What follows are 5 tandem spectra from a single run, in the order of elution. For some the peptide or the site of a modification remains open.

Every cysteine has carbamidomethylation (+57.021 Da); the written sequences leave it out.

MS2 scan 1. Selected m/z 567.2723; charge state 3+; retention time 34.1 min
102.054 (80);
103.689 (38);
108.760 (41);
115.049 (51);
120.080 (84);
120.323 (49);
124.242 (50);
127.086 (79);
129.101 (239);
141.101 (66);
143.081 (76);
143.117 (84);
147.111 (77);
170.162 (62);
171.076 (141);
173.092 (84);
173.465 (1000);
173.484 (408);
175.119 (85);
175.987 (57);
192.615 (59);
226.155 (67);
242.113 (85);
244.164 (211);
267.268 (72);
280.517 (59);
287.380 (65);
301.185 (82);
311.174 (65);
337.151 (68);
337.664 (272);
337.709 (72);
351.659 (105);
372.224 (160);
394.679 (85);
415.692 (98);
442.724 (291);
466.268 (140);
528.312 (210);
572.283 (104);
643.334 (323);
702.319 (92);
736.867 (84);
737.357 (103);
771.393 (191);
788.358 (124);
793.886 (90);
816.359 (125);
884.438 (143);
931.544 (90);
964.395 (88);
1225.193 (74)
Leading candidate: no reliable match

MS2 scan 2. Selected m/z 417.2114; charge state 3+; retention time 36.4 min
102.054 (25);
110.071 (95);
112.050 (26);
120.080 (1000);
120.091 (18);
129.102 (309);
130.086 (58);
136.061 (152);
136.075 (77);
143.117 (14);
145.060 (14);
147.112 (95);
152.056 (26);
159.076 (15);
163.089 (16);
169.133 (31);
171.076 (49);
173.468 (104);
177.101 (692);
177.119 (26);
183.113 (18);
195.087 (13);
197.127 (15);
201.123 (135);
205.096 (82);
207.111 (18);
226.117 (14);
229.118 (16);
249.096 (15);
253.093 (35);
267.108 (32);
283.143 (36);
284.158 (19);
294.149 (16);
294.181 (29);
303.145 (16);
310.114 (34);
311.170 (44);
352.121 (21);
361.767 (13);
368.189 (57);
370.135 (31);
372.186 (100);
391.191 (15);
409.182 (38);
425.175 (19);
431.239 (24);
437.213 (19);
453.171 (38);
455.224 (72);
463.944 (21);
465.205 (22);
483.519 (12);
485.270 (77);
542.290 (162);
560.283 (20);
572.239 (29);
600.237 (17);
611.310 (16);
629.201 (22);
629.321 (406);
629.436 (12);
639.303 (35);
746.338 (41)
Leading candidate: FKDLGEEHFK
Match probability: 75%
Runners-up: nothing close
Peak assignments: 102.054 E immonium, 110.071 H immonium, 120.080 F immonium, 129.102 y1-H2O, 130.086 y1-NH3, 147.112 y1, 294.181 y2, 368.189 y9+++, 391.191 b3, 431.239 y3, 453.171 internal GEEH, 560.283 y4, 746.338 y6

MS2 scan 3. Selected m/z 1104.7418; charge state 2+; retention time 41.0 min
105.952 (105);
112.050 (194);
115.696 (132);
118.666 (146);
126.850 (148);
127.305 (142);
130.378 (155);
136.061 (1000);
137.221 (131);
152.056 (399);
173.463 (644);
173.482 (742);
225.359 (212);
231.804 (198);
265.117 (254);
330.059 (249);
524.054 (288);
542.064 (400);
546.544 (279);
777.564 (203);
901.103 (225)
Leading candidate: none found

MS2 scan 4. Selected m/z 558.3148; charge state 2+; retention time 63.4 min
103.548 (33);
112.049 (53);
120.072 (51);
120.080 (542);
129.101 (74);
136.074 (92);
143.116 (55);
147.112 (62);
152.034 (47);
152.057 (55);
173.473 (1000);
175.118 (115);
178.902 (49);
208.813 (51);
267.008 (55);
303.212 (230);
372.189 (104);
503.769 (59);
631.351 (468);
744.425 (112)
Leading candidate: [-17.0265]-QIFLGGVDKR
Match probability: 70%
Runners-up: nothing close
Peak assignments: 120.080 F immonium, 175.118 y1, 303.212 y2, 372.189 b3, 631.351 y6, 744.425 y7

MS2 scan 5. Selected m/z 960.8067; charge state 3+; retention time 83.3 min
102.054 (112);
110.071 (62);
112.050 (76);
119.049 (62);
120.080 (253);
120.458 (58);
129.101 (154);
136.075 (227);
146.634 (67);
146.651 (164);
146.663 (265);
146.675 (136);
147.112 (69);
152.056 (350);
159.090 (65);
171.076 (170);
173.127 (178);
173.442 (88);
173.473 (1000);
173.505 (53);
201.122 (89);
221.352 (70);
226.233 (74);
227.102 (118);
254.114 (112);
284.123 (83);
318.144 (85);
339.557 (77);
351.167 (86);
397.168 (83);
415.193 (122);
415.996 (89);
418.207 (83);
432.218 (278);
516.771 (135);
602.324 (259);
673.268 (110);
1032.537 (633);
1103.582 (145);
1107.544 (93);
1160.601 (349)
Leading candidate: unassigned

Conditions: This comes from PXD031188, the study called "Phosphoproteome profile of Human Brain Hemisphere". The sample material stems from Homo sapiens. Tissue lysis with protease/phosphatase inhibitors, DTT/iodoacetamide, trypsin digestion, desalting, TiO2 phosphopeptide enrichment; label-free LC-MS/MS on Orbitrap Fusion, MaxQuant analysis. The sample: material: brain, cerebellar vermis; hemisphere: right; extract: TiO2 phosphopeptide enrichment. The protease here was trypsin. MS/MS on Orbitrap Fusion, fragmentation by HCD.